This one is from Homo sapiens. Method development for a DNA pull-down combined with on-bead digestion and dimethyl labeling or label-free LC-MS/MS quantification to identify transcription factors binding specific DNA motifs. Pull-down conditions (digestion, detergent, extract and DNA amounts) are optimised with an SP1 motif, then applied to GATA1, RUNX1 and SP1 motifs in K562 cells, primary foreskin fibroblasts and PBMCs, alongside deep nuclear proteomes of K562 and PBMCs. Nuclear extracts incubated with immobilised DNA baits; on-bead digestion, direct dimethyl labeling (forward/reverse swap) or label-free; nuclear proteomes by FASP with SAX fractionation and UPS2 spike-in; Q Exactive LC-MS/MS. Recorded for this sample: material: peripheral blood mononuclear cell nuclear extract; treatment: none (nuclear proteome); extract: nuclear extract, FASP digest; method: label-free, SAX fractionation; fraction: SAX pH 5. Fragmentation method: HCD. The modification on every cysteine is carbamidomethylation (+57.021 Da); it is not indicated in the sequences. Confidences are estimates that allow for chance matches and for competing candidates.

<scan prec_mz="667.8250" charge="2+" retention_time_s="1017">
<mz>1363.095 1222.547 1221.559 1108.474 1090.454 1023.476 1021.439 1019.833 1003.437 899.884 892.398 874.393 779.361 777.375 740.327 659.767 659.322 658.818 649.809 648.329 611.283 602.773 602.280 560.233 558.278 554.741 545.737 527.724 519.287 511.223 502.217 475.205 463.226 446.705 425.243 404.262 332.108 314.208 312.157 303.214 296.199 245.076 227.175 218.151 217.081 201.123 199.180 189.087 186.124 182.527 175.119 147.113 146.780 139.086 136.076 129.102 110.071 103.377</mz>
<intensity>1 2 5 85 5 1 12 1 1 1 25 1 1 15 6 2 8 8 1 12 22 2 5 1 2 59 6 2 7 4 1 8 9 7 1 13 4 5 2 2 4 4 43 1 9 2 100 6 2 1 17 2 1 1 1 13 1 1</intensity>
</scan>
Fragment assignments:
175.119,y1
303.214,y2
404.262,y3
519.287,y4
648.329,y5
777.375,y6
892.398,y7
446.705,y7 2+
1021.439,y8
511.223,y8 2+
1108.474,y9
554.741,y9 2+
1221.559,y10
611.283,y10 2+
227.175,b2
314.208,b3
558.278,b5
874.393,y7-H2O
1003.437,y8-H2O
502.217,y8-H2O 2+
1090.454,y9-H2O
545.737,y9-H2O 2+
602.280,y10-H2O 2+
602.773,y10-NH3 2+
296.199,b3-H2O
425.243,b4-H2O
199.180,a2
658.818,prec-H2O 2+
189.087,internal-SE-CO
201.123,internal-LS
217.081,internal-SE
245.076,internal-ED
332.108,internal-SED
659.322,prec-H2O 2+ iso1
Candidate: LLSEDEEDTKR [very strong]
Modifications: none
Calculated monoisotopic mass: 1333.6361 Da
Precursor error: -0.5 ppm
Measured neutral mass: 1333.635 Da
Residues the ladder does not order: none